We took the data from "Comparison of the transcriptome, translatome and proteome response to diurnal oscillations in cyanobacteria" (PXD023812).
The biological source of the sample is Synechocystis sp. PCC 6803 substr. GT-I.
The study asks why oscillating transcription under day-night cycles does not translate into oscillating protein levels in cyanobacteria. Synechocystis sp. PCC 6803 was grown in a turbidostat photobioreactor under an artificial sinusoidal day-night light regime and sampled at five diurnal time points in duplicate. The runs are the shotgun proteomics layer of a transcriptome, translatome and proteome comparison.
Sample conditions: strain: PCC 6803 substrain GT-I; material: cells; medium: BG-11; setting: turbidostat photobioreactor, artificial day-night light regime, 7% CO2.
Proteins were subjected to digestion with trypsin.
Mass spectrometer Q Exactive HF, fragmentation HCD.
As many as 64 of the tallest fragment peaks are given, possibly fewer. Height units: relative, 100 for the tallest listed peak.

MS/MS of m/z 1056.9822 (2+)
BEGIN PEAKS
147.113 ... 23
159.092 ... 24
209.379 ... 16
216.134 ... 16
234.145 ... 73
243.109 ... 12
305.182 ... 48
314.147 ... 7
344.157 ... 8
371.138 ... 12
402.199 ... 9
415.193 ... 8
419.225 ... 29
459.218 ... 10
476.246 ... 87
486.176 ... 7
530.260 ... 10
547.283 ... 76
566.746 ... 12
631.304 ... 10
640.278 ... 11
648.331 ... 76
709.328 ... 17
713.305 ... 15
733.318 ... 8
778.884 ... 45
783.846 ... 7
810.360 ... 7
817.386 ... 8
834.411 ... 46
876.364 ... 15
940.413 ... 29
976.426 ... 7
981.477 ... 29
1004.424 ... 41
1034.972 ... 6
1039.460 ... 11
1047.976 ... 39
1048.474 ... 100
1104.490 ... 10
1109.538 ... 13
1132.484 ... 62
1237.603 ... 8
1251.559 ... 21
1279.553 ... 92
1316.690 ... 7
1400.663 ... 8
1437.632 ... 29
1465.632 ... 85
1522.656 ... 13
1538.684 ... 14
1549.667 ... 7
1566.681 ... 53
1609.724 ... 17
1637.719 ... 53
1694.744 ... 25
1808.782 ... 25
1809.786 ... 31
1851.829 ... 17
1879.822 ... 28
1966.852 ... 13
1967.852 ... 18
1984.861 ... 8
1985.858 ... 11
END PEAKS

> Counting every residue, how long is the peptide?
18 amino acid residues.

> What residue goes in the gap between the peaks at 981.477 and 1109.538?
The residue matching the gap of 128.061 is glutamine (Q), residue mass 128.059.

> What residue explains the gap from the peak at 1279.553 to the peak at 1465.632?
A difference of 186.079 is observed; it matches tryptophan (W), residue mass 186.079.

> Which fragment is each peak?
147.113 is y1, 234.145 is y2, 305.182 is y3, 419.225 is y4, 476.246 is y5, 547.283 is y6, 648.331 is y7, 834.411 is y8, 981.477 is y9, 1109.538 is y10, 1237.603 is y11, 1400.663 is y12, 778.884 is y13^2, 371.138 is b3, 713.305 is b6, 876.364 is b7, 1004.424 is b8, 1132.484 is b9, 566.746 is b9^2, 1279.553 is b10, 640.278 is b10^2, 1465.632 is b11, 733.318 is b11^2, 1566.681 is b12, 783.846 is b12^2, 1637.719 is b13, 1694.744 is b14, 1808.782 is b15, 1879.822 is b16, 940.413 is b16^2, 1966.852 is b17, 216.134 is y2-H2O, 402.199 is y4-NH3, 459.218 is y5-NH3, 530.260 is y6-NH3, 631.304 is y7-NH3, 817.386 is y8-NH3, 1549.667 is b12-NH3, 810.360 is b13-H2O^2, 976.426 is a8, 1104.490 is a9, 1251.559 is a10, 1437.632 is a11, 1538.684 is a12, 1609.724 is a13, 1851.829 is a16, 1047.976 is parent-H2O^2, 1048.474 is parent-NH3^2, 243.109 is AGN internal, 314.147 is AGNA internal, 344.157 is TAGN internal, 159.092 is immonium W, 1809.786 is b15+i, 1967.852 is b17+i

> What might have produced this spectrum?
{"[Gln->pyro-Glu]-QVC[Carbamidomethyl]ADRYQQFWTAGNASK": 0.99}

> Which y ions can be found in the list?
y1, y2, y3, y4, y5, y6, y7, y8, y9, y10, y11, y12 and y13.